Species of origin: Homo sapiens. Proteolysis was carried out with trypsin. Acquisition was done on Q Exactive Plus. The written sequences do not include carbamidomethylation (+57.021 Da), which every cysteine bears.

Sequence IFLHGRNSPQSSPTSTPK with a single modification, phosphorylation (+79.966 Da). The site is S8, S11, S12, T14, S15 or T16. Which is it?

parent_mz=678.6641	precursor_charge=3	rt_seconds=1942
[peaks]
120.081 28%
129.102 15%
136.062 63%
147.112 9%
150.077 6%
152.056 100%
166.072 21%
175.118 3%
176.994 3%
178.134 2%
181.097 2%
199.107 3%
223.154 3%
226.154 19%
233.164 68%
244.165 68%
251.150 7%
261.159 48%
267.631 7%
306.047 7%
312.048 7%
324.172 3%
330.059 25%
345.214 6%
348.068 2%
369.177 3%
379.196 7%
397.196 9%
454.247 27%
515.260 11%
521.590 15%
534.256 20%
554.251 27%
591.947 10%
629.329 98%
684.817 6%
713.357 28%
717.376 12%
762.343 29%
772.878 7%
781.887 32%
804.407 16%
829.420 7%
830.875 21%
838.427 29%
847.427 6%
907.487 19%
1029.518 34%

Agreement with y10^2 at 515.260, y8 at 804.407 and y10 at 1029.518 is found for S8 but not for S11. Fits S8, not S12: y7 at 717.376, y8 at 804.407 and y10 at 1029.518. The assignment to S8 agrees with y7 at 717.376, y8 at 804.407 and y10 at 1029.518, while the assignment to T14 does not. The position is S8, as in IFLHGRNS[Phospho]PQSSPTSTPK.

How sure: 0.99
Explained peaks: imm. F (120.08); y1-H2O (129.10); y1 (147.11); PT-H2O internal (181.10); PT internal (199.11); LH-CO internal (223.15); y2-H2O (226.15); a2 (233.16); y2 (244.17); LH internal (251.15); b2 (261.16); y3 (345.21); b8-H3PO4^2 (454.25); y10^2 (515.26); y15^3 (554.25); y16^3 (591.95); y14-H3PO4^2 (713.36); y7 (717.38); y14^2 (762.34); y15-H3PO4^2 (781.89); y8 (804.41); y15^2 (830.88); y16-H3PO4^2 (838.43); b8-H3PO4 (907.49); y10 (1029.52)